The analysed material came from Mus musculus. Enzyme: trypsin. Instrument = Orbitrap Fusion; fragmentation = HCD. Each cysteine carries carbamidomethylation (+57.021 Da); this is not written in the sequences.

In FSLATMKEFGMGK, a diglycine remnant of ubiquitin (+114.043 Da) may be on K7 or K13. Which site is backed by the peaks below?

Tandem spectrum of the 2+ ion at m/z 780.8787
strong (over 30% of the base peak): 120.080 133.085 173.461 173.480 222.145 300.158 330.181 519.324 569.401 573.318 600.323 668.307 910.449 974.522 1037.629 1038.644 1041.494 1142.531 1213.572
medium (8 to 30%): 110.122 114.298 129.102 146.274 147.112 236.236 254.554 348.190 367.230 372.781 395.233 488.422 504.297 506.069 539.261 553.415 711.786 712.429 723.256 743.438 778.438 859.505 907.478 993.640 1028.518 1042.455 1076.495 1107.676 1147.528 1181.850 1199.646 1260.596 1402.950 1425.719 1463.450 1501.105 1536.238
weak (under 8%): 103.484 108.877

ion(s): y1 at 147.112, y5 at 539.261 and y6 at 668.307 | fits: K7 | does not fit: K13. The modified site is K7, giving FSLATMK(gg)EFGMGK.

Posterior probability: 99%
Annotation: Imm-F (120.080), y1-H2O (129.102), y1 (147.112), b3-H2O (330.181), b3 (348.190), y5 (539.261), y6 (668.307), y7 (910.449), y8 (1041.494), y9 (1142.531), y10 (1213.572)